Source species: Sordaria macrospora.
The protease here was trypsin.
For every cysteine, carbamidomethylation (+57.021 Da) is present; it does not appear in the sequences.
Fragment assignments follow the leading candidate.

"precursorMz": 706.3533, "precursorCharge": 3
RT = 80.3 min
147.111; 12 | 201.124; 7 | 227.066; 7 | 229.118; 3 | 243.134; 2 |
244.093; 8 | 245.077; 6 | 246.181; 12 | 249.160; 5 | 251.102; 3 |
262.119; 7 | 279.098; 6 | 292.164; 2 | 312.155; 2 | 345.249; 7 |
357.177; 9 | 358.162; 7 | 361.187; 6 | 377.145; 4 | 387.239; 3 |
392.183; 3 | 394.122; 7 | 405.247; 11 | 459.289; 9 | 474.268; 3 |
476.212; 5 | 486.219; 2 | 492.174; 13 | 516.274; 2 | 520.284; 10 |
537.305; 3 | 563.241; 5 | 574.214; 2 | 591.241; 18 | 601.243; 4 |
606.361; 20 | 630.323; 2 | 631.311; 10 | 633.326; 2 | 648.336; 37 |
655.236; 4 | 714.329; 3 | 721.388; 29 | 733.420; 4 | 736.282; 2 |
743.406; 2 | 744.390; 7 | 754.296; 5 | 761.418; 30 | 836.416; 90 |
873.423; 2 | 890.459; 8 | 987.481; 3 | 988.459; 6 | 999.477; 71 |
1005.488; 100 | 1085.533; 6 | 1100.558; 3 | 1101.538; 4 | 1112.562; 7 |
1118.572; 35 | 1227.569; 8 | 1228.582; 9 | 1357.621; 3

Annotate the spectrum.
147.111,y1
201.124,internal-LD-CO
227.066,internal-ED-H2O
229.118,internal-LD
243.134,internal-IE
244.093,internal-DQ
245.077,internal-ED
246.181,y2
251.102,internal-YD-CO
262.119,internal-FN
279.098,internal-YD
292.164,b2
345.249,y3
357.177,internal-LDQ
358.162,internal-IED
361.187,internal-FNV
377.145,internal-DFN
387.239,b3-H2O
392.183,internal-YLD
394.122,internal-YDD
405.247,b3
459.289,y4
476.212,internal-DFNV
486.219,internal-DQIE
492.174,internal-DDFN
606.361,y5
630.323,b5-H2O
631.311,b5-NH3
648.336,b5
721.388,y6
733.420,a6
743.406,b6-H2O
744.390,b6-NH3
761.418,b6
836.416,y7
890.459,b7
987.481,b8-H2O
988.459,b8-NH3
999.477,y8
1005.488,b8
1100.558,b9-H2O
1101.538,b9-NH3
1112.562,y9
1118.572,b9

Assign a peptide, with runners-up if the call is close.
KYLDQIEDLYDDFNVVK, 99%